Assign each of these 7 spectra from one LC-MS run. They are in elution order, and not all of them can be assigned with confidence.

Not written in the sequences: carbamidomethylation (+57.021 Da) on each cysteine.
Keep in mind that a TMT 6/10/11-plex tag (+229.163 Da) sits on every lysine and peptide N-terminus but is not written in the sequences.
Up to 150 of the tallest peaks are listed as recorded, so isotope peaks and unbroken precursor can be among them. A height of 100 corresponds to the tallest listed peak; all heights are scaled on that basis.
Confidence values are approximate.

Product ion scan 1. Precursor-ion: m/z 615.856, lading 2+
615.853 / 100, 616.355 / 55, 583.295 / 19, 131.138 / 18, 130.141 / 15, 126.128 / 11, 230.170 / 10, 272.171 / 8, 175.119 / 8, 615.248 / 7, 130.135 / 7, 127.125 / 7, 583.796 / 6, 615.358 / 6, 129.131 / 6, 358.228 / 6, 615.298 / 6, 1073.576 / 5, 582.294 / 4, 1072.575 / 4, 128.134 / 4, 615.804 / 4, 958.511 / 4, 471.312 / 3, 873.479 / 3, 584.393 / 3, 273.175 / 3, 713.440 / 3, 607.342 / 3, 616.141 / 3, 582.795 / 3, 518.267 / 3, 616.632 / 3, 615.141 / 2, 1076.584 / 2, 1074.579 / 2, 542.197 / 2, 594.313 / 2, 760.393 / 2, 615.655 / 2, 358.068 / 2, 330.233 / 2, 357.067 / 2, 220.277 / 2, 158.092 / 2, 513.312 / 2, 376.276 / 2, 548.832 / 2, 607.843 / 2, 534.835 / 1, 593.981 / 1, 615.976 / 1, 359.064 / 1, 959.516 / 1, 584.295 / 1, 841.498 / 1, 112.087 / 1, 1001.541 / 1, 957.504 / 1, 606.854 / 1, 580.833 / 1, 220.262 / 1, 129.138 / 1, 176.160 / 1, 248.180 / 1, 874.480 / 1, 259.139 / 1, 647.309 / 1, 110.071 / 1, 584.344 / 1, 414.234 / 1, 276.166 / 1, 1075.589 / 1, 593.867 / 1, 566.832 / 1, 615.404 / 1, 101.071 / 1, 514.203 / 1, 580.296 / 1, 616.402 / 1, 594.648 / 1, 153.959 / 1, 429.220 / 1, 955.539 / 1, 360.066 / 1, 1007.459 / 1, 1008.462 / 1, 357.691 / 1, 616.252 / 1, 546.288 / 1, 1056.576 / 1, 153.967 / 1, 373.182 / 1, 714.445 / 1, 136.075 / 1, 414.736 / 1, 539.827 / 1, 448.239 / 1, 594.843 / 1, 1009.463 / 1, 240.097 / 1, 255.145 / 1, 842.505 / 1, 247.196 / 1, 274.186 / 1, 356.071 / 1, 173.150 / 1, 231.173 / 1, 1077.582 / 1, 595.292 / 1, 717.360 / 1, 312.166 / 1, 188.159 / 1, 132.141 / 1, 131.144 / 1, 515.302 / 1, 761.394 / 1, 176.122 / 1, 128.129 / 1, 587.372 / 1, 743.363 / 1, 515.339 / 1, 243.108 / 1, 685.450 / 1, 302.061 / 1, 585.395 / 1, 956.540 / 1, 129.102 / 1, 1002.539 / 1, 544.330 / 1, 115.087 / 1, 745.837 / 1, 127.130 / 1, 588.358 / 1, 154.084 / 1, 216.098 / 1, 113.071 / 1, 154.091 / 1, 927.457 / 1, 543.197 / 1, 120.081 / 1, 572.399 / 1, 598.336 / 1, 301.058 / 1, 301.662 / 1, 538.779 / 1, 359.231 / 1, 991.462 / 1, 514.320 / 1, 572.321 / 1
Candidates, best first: {"QLIEQNTR": 0.99}
Molecular formula: C49[13C]4H92N15[15N]O17
Bond coverage: 7 of 7
Annotation: 101.07 (Q immonium); 112.09 (R-NH3 immonium); 126.13 (reporter ion); 127.13 (reporter ion); 127.13 (reporter ion); 128.13 (reporter ion); 128.13 (reporter ion); 129.13 (reporter ion); 129.14 (reporter ion); 130.14 (reporter ion); 130.14 (reporter ion); 131.14 (reporter ion); 131.14 (reporter ion); 132.14 (reporter ion M+1); 158.09 (y1-NH3); 175.12 (y1); 176.12 (y1 M+1); 230.17 (tag ion); 231.17 (tag ion M+1); 259.14 (y2-NH3); 276.17 (y2); 330.23 (a1); 358.23 (b1); 359.23 (b1 M+1); 373.18 (y3-NH3); 471.31 (b2); 518.27 (y4); 584.39 (b3); 585.40 (b3 M+1); 607.34 (p-NH3^2); 607.84 (p-NH3^2 M+1); 615.85 (p^2); 647.31 (y5); 713.44 (b4); 714.45 (b4 M+1); 743.36 (y6-NH3); 760.39 (y6); 761.39 (y6 M+1); 841.50 (b5); 842.51 (b5 M+1); 873.48 (y7); 874.48 (y7 M+1); 955.54 (b6); 956.54 (b6 M+1)

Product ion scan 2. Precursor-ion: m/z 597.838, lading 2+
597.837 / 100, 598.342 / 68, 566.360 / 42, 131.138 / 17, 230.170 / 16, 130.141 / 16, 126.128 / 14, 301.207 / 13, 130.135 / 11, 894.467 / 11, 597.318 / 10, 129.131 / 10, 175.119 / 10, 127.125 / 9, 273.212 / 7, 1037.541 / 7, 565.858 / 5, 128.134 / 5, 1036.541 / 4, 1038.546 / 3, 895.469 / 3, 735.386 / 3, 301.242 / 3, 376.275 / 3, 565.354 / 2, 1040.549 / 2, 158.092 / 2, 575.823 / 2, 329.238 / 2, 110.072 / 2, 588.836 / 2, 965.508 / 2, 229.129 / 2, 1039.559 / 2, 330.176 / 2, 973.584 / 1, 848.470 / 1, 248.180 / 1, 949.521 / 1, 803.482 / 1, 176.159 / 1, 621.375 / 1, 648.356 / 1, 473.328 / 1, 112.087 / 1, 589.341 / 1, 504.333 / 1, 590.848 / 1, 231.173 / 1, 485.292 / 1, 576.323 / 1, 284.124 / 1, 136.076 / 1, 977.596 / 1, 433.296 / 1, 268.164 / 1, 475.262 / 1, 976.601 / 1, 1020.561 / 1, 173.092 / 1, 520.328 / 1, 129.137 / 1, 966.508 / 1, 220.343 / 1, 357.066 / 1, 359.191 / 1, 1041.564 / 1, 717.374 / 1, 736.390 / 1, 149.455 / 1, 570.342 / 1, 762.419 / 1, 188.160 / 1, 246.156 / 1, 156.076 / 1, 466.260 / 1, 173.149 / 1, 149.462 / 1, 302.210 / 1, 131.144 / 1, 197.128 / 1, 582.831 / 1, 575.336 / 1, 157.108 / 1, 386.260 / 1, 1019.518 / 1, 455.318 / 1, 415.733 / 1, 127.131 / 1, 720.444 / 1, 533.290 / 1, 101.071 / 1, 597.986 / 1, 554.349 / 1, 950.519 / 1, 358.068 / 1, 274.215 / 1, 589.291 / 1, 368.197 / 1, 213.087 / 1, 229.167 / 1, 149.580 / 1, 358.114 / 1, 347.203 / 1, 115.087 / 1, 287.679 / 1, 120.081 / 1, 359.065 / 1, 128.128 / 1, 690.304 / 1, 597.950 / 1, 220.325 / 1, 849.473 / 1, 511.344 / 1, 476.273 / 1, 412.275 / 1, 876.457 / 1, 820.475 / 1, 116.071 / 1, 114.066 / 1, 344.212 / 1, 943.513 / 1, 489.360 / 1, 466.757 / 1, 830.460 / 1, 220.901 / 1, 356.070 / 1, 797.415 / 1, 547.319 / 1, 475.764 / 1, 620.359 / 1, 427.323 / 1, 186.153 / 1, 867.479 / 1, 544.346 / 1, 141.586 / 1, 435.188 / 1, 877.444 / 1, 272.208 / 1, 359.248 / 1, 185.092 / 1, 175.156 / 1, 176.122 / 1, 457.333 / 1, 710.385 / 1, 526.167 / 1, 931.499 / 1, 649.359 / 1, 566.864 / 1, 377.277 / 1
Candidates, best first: {"APSYSITAR": 0.99}
Molecular formula: C50[13C]4H88N13[15N]O16
Bond coverage: 8 of 8
Protein: DUF3473 domain-containing protein (DQK91_12425, A0A6P1ZJR9)
Annotation: 112.09 (R-NH3 immonium); 126.13 (reporter ion); 127.13 (reporter ion); 127.13 (reporter ion); 128.13 (reporter ion); 128.13 (reporter ion); 129.13 (reporter ion); 129.14 (reporter ion); 130.14 (reporter ion); 130.14 (reporter ion); 131.14 (reporter ion); 131.14 (reporter ion); 136.08 (Y immonium); 157.11 (y1-H2O); 158.09 (y1-NH3); 175.12 (y1); 176.12 (y1 M+1); 229.13 (y2-NH3); 230.17 (tag ion); 231.17 (tag ion M+1); 246.16 (y2); 273.21 (a1); 274.22 (a1 M+1); 301.21 (b1); 302.21 (b1 M+1); 330.18 (y3-NH3); 347.20 (y3); 435.19 (PSYS internal); 485.29 (b3); 547.32 (y5); 588.84 (p-H2O^2); 589.34 (p-H2O^2 M+1); 597.84 (p^2); 598.34 (p^2 M+1); 620.36 (a4); 648.36 (b4); 649.36 (b4 M+1); 710.39 (y6); 717.37 (b5-H2O); 735.39 (b5); 736.39 (b5 M+1); 797.42 (y7); 820.48 (a6); 830.46 (b6-H2O); 848.47 (b6); 849.47 (b6 M+1); 876.46 (y8-H2O); 877.44 (y8-NH3); 894.47 (y8); 895.47 (y8 M+1); 949.52 (b7); 950.52 (b7 M+1); 1020.56 (b8)
Probably mixed in: VM(ox)VTSGK (2+), giving 376.28 (y1); 433.30 (y2); 476.27 (b2); 520.33 (y3); 621.38 (y4); 720.44 (y5); 867.48 (y6)

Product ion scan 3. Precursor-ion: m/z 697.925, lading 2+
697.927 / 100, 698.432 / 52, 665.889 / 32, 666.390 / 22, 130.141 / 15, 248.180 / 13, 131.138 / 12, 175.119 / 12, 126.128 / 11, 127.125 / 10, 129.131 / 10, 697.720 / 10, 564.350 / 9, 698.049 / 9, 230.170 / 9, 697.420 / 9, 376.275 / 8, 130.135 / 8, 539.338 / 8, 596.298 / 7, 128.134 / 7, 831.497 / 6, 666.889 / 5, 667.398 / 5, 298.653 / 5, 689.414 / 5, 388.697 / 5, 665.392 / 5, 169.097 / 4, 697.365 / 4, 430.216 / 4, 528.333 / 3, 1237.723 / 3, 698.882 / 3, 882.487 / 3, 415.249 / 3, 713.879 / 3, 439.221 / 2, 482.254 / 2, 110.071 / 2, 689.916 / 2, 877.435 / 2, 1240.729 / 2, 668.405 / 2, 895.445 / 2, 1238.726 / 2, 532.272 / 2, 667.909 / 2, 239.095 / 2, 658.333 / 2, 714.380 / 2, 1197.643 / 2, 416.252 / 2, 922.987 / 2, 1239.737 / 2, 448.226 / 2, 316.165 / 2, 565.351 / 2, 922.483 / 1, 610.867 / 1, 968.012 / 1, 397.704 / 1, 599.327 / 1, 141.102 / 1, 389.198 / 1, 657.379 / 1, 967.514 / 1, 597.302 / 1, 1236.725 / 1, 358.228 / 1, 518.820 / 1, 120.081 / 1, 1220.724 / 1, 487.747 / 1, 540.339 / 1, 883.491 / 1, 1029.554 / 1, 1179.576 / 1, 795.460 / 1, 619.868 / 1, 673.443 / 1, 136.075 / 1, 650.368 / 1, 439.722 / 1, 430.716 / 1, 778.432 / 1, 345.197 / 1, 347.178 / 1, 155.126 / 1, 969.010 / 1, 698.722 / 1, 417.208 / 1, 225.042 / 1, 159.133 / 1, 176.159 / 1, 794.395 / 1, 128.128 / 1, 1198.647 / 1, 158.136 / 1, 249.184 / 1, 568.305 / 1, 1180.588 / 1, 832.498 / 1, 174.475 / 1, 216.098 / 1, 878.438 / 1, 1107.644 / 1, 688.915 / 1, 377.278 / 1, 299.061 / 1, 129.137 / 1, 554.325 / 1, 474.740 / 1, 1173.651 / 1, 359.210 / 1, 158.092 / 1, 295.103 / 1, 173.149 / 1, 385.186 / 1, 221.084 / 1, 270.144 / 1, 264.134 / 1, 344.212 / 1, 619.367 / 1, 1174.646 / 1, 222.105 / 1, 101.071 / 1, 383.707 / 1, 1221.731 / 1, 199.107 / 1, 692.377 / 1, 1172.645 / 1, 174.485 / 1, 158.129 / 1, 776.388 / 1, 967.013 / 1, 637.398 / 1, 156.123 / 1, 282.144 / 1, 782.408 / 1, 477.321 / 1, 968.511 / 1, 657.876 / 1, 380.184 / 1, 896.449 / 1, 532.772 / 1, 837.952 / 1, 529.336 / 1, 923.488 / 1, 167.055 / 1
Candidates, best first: {"EKDYIIR": 0.55}
Annotation: 126.13 (reporter ion); 127.13 (reporter ion); 128.13 (reporter ion); 128.13 (reporter ion); 129.13 (reporter ion); 129.14 (reporter ion); 130.14 (reporter ion); 130.14 (reporter ion); 131.14 (reporter ion); 136.08 (Y immonium); 158.09 (y1-NH3); 175.12 (y1); 230.17 (tag ion); 359.21 (b1); 518.82 (y6^2); 554.33 (b5^2); 564.35 (y4); 565.35 (y4 M+1); 610.87 (b6^2); 688.92 (p-H2O^2); 689.41 (p-NH3^2); 689.92 (p-NH3^2 M+1); 697.93 (p^2); 698.43 (p^2 M+1); 831.50 (b3); 832.50 (b3 M+1); 1107.64 (b5); 1220.72 (b6); 1221.73 (b6 M+1)
Probably mixed in: DHNPTTPAFSQQYK (3+), giving 376.28 (y1); 482.25 (b2); 539.34 (y2); 596.30 (b3); 667.40 (y3); 794.40 (b5); 795.46 (y4); 882.49 (y5); 895.45 (b6); 1029.55 (y6); 1197.64 (y8)

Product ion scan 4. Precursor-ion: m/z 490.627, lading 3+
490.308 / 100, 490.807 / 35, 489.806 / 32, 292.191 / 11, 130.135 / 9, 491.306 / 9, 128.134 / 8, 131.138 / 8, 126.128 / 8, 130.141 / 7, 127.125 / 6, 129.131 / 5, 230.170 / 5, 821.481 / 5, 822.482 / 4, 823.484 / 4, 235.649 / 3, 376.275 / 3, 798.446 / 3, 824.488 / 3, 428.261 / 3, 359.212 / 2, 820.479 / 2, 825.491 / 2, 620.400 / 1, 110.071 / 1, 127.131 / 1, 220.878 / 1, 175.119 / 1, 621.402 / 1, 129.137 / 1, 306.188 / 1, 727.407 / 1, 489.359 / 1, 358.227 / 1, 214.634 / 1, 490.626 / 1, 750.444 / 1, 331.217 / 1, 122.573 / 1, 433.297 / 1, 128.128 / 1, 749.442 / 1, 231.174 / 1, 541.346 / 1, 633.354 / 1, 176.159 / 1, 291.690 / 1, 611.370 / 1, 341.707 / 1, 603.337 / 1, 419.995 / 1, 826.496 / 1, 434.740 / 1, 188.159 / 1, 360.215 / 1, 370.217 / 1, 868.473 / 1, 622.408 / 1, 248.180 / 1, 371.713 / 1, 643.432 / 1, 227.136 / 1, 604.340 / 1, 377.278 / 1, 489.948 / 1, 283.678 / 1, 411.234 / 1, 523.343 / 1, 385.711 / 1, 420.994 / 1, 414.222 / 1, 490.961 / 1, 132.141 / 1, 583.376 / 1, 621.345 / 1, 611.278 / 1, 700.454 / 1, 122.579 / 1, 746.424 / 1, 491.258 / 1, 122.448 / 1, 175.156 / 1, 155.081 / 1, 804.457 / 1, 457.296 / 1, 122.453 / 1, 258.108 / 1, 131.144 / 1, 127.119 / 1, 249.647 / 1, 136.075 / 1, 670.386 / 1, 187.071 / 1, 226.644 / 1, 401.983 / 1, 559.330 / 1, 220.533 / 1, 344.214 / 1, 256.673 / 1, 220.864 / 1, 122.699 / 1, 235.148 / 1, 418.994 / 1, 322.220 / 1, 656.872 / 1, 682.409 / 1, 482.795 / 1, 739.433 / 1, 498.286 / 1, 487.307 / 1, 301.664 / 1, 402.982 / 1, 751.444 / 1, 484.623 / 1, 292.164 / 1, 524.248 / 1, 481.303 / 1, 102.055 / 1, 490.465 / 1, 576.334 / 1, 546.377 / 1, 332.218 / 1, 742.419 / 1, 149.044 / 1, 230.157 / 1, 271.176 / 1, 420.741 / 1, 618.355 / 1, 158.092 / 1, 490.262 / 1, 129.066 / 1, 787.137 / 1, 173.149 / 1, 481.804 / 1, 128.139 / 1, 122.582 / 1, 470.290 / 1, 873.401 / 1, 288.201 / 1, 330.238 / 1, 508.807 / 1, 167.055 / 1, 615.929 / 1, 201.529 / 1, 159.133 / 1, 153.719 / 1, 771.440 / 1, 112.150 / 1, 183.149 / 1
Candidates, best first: {"QFAGHGPLGK": 0.90}
Molecular formula: C62[13C]8H110N16[15N]2O16
Bond coverage: 8 of 9
Annotation: 110.07 (H immonium); 126.13 (reporter ion); 127.12 (reporter ion); 127.13 (reporter ion); 127.13 (reporter ion); 128.13 (reporter ion); 128.13 (reporter ion); 128.14 (reporter ion); 129.13 (reporter ion); 129.14 (reporter ion); 130.14 (reporter ion); 130.14 (reporter ion); 131.14 (reporter ion); 131.14 (reporter ion); 132.14 (reporter ion M+1); 230.17 (tag ion); 231.17 (tag ion M+1); 322.22 (y4^2); 330.24 (a1); 358.23 (b1); 376.28 (y1); 377.28 (y1 M+1); 385.71 (b5^2); 414.22 (b6^2); 433.30 (y2); 484.62 (p-H2O^3); 490.63 (p^3); 490.96 (p^3 M+1); 546.38 (y3); 576.33 (b3); 633.35 (b4); 643.43 (y4); 700.45 (y5); 820.48 (y6-NH3)

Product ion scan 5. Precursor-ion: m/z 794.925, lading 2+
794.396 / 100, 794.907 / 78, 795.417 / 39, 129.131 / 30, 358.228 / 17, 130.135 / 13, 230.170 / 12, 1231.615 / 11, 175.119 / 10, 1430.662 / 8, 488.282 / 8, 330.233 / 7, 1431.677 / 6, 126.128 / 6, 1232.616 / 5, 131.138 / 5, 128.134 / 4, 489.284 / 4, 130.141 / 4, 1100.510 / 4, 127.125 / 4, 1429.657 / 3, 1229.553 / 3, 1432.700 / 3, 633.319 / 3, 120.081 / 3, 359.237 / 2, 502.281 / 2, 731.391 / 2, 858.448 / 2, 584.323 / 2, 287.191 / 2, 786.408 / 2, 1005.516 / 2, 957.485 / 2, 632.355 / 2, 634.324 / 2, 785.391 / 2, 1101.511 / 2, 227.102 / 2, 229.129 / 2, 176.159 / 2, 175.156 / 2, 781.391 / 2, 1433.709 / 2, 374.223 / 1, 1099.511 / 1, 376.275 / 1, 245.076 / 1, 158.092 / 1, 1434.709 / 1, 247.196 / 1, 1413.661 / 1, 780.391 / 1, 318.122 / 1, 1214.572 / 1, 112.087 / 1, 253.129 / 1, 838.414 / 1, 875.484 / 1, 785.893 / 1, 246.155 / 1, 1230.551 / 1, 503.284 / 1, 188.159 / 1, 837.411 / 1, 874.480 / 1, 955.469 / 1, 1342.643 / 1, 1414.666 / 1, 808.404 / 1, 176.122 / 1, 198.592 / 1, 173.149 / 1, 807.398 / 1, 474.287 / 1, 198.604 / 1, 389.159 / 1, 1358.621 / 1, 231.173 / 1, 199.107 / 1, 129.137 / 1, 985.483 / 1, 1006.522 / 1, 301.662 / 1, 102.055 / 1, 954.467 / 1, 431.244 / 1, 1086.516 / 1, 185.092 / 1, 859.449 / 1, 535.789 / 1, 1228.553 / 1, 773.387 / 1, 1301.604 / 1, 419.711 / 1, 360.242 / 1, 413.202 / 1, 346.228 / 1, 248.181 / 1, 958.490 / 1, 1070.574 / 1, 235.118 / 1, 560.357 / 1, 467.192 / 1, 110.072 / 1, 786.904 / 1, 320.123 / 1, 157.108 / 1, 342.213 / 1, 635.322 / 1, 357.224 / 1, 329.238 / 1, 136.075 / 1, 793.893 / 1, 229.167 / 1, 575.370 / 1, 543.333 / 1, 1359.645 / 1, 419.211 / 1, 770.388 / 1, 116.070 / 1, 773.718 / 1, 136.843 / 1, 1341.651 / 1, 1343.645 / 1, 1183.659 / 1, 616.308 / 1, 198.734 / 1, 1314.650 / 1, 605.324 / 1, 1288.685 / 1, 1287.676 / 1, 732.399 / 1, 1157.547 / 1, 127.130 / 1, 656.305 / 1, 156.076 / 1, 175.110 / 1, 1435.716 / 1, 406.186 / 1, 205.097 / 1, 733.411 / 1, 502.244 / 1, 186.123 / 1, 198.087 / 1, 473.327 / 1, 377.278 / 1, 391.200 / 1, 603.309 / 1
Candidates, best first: {"QPEFPELLACR": 0.98}
Molecular formula: C68[13C]4H114N17[15N]O20S
Bond coverage: 7 of 10
Annotation: 102.06 (E immonium); 112.09 (R-NH3 immonium); 120.08 (F immonium); 126.13 (reporter ion); 127.13 (reporter ion); 127.13 (reporter ion); 128.13 (reporter ion); 129.13 (reporter ion); 129.14 (reporter ion); 130.14 (reporter ion); 130.14 (reporter ion); 131.14 (reporter ion); 157.11 (y1-H2O); 158.09 (y1-NH3); 175.12 (y1); 176.12 (y1 M+1); 230.17 (tag ion); 231.17 (tag ion M+1); 318.12 (y2-NH3); 330.23 (a1); 358.23 (b1); 389.16 (y3-NH3); 406.19 (y3); 502.24 (y4-NH3); 584.32 (b3); 616.31 (y10^2); 632.36 (y5); 731.39 (b4); 732.40 (b4 M+1); 786.41 (p-NH3^2); 786.90 (p-NH3^2 M+1); 858.45 (y7); 859.45 (y7 M+1); 957.49 (b6); 958.49 (b6 M+1); 1005.52 (y8); 1006.52 (y8 M+1); 1070.57 (b7); 1183.66 (b8); 1214.57 (y10-NH3); 1231.62 (y10); 1232.62 (y10 M+1)
Probably mixed in: GSGAMFGFDEIAR (2+), giving 246.16 (y2); 359.24 (y3); 374.22 (b2); 431.24 (b3); 488.28 (y4); 502.28 (b4); 603.31 (y5); 633.32 (b5); 780.39 (b6); 807.40 (y7); 837.41 (b7); 954.47 (y8); 1099.51 (b9); 1228.55 (b10)

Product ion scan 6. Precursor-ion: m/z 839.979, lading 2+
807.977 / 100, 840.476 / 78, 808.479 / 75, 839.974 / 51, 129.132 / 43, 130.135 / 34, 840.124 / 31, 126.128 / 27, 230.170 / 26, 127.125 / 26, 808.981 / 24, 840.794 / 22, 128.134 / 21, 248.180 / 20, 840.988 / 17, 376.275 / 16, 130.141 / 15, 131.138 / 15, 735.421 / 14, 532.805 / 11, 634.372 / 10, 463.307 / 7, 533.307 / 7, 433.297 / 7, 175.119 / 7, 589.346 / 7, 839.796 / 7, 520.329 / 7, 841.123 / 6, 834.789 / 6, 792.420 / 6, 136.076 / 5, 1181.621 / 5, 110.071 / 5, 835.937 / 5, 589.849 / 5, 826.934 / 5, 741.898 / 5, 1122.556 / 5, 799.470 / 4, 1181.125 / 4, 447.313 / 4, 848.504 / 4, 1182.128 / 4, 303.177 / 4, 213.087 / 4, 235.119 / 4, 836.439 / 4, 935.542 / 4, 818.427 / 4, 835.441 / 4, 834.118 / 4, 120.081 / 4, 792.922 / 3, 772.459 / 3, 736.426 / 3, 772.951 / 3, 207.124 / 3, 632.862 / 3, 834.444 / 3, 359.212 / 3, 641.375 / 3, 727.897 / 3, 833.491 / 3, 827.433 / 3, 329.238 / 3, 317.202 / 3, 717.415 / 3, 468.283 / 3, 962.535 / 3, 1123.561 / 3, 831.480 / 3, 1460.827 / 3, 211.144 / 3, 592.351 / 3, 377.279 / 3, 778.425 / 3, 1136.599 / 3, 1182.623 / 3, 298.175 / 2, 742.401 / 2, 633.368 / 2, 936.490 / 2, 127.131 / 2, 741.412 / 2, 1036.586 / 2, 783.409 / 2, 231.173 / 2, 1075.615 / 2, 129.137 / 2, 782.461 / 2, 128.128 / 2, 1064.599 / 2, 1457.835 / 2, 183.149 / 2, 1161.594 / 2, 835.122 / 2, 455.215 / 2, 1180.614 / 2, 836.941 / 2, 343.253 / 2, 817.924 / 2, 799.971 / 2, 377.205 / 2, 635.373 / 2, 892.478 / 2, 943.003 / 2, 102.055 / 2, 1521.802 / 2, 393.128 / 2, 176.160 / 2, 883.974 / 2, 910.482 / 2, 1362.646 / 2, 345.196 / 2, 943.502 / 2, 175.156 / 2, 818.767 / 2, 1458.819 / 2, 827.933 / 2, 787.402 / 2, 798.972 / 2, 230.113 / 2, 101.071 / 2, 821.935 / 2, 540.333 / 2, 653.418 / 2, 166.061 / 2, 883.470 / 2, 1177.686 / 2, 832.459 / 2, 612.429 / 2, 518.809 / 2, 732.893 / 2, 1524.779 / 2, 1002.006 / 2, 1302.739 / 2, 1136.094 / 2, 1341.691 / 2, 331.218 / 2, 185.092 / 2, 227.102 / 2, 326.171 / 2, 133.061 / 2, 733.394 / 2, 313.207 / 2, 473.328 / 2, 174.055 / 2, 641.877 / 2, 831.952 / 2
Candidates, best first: {"M(ox)NLLEQLESK": 0.90}
Molecular formula: C67[13C]8H129N15[15N]2O23S
Bond coverage: 7 of 9
Protein: Cell division protein ZapB (zapB, A0A6P1ZKW4)
Annotation: 101.07 (Q immonium); 102.06 (E immonium); 126.13 (reporter ion); 127.13 (reporter ion); 127.13 (reporter ion); 128.13 (reporter ion); 128.13 (reporter ion); 129.13 (reporter ion); 129.14 (reporter ion); 130.14 (reporter ion); 130.14 (reporter ion); 131.14 (reporter ion); 230.17 (tag ion); 231.17 (tag ion M+1); 376.28 (y1); 377.21 (b1); 377.28 (y1 M+1); 463.31 (y2); 540.33 (b3-CH4SO); 592.35 (y3); 653.42 (b4-CH4SO); 717.42 (b4); 782.46 (b5-CH4SO); 807.98 (p-CH4SO^2); 808.48 (p-CH4SO^2 M+1); 808.98 (p-CH4SO^2 M+2); 833.49 (y5); 839.97 (p^2); 840.48 (p^2 M+1); 962.54 (y6); 1075.62 (y7); 1302.74 (y9)

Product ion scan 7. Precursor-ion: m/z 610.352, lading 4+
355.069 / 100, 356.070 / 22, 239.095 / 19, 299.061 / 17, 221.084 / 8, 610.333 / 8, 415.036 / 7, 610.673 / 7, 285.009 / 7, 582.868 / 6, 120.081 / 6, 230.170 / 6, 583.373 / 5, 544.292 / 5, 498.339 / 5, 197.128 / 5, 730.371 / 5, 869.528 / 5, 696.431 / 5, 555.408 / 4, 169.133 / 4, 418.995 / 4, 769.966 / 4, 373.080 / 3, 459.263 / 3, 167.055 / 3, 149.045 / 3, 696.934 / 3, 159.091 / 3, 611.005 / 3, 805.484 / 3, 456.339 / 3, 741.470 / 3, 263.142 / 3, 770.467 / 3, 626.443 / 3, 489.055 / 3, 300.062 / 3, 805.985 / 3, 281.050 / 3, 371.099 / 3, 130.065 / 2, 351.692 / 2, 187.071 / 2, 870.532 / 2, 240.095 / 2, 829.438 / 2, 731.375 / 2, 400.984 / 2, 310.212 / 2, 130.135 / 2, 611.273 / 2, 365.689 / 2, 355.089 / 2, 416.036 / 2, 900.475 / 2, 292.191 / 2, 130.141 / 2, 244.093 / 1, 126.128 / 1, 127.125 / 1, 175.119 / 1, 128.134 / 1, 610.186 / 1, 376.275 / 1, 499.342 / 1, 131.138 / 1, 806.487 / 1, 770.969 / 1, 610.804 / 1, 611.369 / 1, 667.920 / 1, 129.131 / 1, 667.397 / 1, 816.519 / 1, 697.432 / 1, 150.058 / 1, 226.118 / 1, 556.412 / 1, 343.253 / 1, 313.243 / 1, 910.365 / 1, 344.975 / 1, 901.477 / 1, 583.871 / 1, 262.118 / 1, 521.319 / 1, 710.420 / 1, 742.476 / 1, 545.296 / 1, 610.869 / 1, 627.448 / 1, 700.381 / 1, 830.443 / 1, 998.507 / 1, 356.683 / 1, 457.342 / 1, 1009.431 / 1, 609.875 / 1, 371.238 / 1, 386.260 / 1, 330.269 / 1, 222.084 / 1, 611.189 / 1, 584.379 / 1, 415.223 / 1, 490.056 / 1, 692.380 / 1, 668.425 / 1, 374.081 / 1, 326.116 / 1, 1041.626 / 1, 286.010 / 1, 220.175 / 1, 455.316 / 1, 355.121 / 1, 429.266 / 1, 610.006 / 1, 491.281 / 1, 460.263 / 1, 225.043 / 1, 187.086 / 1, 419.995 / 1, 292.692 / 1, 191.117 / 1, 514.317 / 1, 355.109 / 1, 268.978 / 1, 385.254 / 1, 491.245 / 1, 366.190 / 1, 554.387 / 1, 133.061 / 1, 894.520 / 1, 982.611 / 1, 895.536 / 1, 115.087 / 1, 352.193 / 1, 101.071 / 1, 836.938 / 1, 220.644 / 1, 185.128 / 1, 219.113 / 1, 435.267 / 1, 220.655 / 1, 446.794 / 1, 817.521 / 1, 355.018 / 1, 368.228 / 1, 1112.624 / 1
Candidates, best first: {"AQDWVAFGGLPKPDLPIR": 0.90}
Molecular formula: C109[13C]8H182N26[15N]2O28
Bond coverage: 12 of 17
Annotation: 101.07 (Q immonium); 120.08 (F immonium); 126.13 (reporter ion); 127.13 (reporter ion); 128.13 (reporter ion); 129.13 (reporter ion); 130.14 (reporter ion); 130.14 (reporter ion); 131.14 (reporter ion); 159.09 (W immonium); 175.12 (y1); 230.17 (tag ion); 368.23 (y3-NH3); 385.25 (y3); 429.27 (b2); 498.34 (y4); 499.34 (y4 M+1); 544.29 (b3); 545.30 (b3 M+1); 582.87 (y8^2); 583.37 (y8^2 M+1); 583.87 (y8^2 M+2); 667.92 (y10^2); 668.43 (y10^2 M+1); 696.43 (y11^2); 696.93 (y11^2 M+1); 697.43 (y11^2 M+2); 710.42 (y6); 730.37 (b4); 731.38 (b4 M+1); 769.97 (y12^2); 770.47 (y12^2 M+1); 770.97 (y12^2 M+2); 805.48 (y13^2); 805.99 (y13^2 M+1); 806.49 (y13^2 M+2); 829.44 (b5); 830.44 (b5 M+1); 900.48 (b6); 901.48 (b6 M+1)

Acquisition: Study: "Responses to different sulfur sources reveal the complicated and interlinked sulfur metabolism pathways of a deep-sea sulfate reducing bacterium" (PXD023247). The sample analysed here came from Oceanidesulfovibrio marinus. Digestion of the proteins employed trypsin. Peptides were fragmented with HCD and the spectra were recorded on Q Exactive Plus.